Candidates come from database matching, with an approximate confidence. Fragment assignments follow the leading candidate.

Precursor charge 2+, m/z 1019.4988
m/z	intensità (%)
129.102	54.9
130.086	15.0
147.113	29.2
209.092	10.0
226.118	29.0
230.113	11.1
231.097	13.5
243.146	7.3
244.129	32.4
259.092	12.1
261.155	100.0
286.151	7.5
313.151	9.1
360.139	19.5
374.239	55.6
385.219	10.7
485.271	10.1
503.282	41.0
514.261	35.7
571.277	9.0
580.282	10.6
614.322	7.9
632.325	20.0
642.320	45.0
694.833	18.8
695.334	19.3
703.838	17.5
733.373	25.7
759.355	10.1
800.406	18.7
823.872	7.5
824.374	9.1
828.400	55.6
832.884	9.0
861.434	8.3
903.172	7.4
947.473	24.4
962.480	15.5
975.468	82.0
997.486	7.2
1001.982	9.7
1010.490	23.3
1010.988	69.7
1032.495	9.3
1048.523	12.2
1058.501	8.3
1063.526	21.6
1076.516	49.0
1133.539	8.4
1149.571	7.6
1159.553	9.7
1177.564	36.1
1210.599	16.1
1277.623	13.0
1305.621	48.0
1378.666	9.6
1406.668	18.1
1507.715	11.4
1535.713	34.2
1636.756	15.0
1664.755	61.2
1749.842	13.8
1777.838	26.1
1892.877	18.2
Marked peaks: 147.113 is y1 +K, 261.155 is y2 +N, 374.239 is y3 +L, 503.282 is y4 +E, 632.325 is y5 +E, 733.373 is y6 +T, 861.434 is y7 +Q, 962.480 is y8 +T, 1063.526 is y9 +T, 1210.599 is y10 +F, 286.151 is b2 +RE, 385.219 is b3 +V, 514.261 is b4 +E, 642.320 is b5 +Q, 828.400 is b6 +W, 975.468 is b7 +F, 1076.516 is b8 +T, 1177.564 is b9 +T, 1305.621 is b10 +Q, 1406.668 is b11 +T, 703.838 is b11++, 1535.713 is b12 +E, 1664.755 is b13 +E, 832.884 is b13++, 1777.838 is b14 +L, 129.102 is y1-H2O, 130.086 is y1-NH3, 243.146 is y2-H2O, 244.129 is y2-NH3, 485.271 is y4-H2O, 1378.666 is y11-H2O, 1507.715 is y12-NH3, 1636.756 is y13-NH3, 1058.501 is b8-H2O, 1159.553 is b9-H2O, 580.282 is b9-H2O++, 694.833 is b11-H2O++, 759.355 is b12-H2O++, 823.872 is b13-H2O++, 824.374 is b13-NH3++, 614.322 is a5, 800.406 is a6, 947.473 is a7, 1048.523 is a8, 1149.571 is a9, 1277.623 is a10, 1749.842 is a14, 1010.490 is prec-H2O++, 1010.988 is prec-NH3++, 230.113 is int TQ, 231.097 is int TE, 259.092 is int EE, 360.139 is int TEE, 695.334 is b11-H2O++ iso1
Proposed peptide: REVEQWFTTQTEELNK
How sure: 0.99
Precursor error: +1.3 ppm
Cleavages seen: 14 of 15
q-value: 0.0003
From protein: Keratin, type I cuticular Ha1 (KRT31, Q15323)
Neutral mass: 2036.983 Da

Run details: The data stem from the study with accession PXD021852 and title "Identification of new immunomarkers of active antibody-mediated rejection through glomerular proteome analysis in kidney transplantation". The sample was obtained from Homo sapiens. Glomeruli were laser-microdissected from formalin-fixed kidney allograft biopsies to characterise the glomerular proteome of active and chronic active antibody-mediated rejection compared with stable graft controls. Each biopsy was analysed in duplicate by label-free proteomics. The sample: material: laser-microdissected glomeruli from FFPE kidney allograft biopsy. Digested with trypsin. Note that the instrument was Orbitrap Fusion Lumos.